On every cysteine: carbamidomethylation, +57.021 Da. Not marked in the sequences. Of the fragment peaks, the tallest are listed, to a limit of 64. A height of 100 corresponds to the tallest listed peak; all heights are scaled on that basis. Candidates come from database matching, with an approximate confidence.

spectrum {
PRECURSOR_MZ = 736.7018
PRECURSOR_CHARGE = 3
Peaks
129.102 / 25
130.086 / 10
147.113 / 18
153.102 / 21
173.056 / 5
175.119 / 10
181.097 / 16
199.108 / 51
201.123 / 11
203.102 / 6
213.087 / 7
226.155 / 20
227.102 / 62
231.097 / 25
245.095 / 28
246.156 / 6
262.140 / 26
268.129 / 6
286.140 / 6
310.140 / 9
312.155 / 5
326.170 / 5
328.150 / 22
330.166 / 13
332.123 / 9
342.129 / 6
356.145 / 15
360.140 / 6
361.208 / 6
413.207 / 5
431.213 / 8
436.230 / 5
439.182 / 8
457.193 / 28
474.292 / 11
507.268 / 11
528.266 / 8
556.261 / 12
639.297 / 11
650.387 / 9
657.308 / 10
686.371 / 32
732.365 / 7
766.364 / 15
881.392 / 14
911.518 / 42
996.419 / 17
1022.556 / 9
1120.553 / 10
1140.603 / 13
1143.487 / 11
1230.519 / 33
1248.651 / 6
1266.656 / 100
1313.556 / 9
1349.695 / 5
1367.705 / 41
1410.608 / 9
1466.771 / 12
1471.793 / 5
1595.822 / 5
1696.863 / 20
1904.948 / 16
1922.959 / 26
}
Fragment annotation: 147.11: y1 +K, 262.14: y2 +D, 361.21: y3 +V, 474.29: y4 +L, 686.37: y6 +PD, 911.52: y8 +PK, 1266.66: y11 +PEE, 1367.71: y12 +T, 1466.77: y13 +V, 1595.82: y14 +E, 1696.86: y15 +T, 1922.96: y17 +PE, 173.06: b2 +GD, 286.14: b3 +I, 129.10: y1-H2O, 130.09: y1-NH3, 1022.56: y9-H2O, 1248.65: y11-H2O, 1349.70: y12-H2O, 1904.95: y17-H2O, 268.13: b3-H2O, 310.14: int. PET-H2O, 312.16: int. TEV-H2O, 326.17: int. DIP, 328.15: int. PET, 330.17: int. TEV, 342.13: int. ETE-H2O, 356.15: int. PEE, 360.14: int. ETE, 431.21: int. TEVT, 457.19: int. PETE, 556.26: int. PETEV, 650.39: int. PKPDLV, 657.31: int. PETEVT
Candidate sequences:
1) GDIPETEVTPEEPKPDLVDK | very strong
PTMs: none; Elemental formula: C96H154N22O37; Monoisotopic mass: 2207.0845 Da; Bond coverage: 13 of 19; Neutral mass: 2207.084 Da; Order not shown by the fragments: G1-D2, P4-E5, P10-E12, P13-K14, P15-D16

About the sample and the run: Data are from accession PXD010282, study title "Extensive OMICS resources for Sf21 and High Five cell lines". Organisms in this study: Spodoptera frugiperda and Trichoplusia ni. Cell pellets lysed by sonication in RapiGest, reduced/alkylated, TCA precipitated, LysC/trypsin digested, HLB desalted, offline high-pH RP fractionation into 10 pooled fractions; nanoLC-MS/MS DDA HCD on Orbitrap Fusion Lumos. Sample details: strain: Sf21; material: cells; extract: tryptic peptides, high pH reversed-phase prefractionated; method: MaxQuant Andromeda peak list, HCD FTMS. Digestion of the proteins employed trypsin. The peak lists were processed by MaxQuant, which moves fragments of known charge to their 1+ m/z.